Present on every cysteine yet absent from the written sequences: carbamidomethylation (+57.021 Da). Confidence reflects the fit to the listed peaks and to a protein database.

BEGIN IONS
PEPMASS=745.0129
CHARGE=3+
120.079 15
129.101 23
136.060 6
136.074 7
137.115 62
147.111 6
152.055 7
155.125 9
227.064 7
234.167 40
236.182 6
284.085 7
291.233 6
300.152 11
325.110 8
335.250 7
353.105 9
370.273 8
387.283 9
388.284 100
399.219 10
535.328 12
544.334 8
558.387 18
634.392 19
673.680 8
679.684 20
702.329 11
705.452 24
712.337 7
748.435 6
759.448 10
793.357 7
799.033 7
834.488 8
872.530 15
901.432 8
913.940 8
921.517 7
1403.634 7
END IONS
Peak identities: 155.125 y1 +K[+8.0142], 291.233 y2 +K[+8.0142], 388.284 y3 +P, 558.387 y5 +GI, 705.452 y6 +F, 834.488 y7 +E, 921.517 y8 +S, 236.182 b2 +K[+8.0142]V, 335.250 b3 +V, 535.328 b5 +EA, 634.392 b6 +V, 748.435 b7 +N, 137.115 y1-H2O, 370.273 y3-H2O, 712.337 p-H3PO4^3, 234.167 PK[+8.0142] internal, 300.152 VEA internal, 399.219 VVEA internal, 120.079 F immonium
Likeliest peptide: K[+8.0142]VVEAVNS[+79.9663]DS[+79.9663]DSEFGIPK[+8.0142]K[+8.0142], 0.80 or K[+8.0142]VVEAVNSDS[+79.9663]DS[+79.9663]EFGIPK[+8.0142]K[+8.0142], 0.10 or K[+8.0142]VVEAVNS[+79.9663]DSDS[+79.9663]EFGIPK[+8.0142]K[+8.0142], 0.05
The doubt is over which residue is modified.

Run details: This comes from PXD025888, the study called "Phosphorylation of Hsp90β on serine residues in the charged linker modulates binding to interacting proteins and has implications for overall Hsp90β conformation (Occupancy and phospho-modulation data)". The origin of the sample is Homo sapiens. Instrument used: Orbitrap Fusion.